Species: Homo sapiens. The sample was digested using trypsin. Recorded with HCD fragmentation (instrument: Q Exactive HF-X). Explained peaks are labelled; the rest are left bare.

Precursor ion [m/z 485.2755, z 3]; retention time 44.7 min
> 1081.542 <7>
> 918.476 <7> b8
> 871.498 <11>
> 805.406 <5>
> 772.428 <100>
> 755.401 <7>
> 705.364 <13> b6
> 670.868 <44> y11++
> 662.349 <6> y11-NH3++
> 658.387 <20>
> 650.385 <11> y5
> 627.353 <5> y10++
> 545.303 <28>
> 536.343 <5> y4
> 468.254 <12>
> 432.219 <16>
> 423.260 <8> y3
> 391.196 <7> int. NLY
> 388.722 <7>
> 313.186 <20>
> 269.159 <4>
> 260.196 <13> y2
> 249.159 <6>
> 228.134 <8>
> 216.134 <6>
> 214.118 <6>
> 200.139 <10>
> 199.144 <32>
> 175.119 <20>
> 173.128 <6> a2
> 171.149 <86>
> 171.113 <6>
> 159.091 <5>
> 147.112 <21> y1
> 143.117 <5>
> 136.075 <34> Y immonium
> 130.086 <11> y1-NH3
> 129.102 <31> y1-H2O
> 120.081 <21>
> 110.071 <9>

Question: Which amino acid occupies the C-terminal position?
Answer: K, that is, lysine.

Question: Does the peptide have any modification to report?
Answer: No, none.

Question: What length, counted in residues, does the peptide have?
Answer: 12 residues long.

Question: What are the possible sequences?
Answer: ISRYQGVNLYIK [very high, 99%]
Probable co-eluting peptide: VVNLLQER (2+, m/z 485.79): 175.119 [y1]; 199.144 [b2]; 313.186 [b3]; 432.219 [y3]; 545.303 [y4]; 658.387 [y5]; 772.428 [y6]; 871.498 [y7]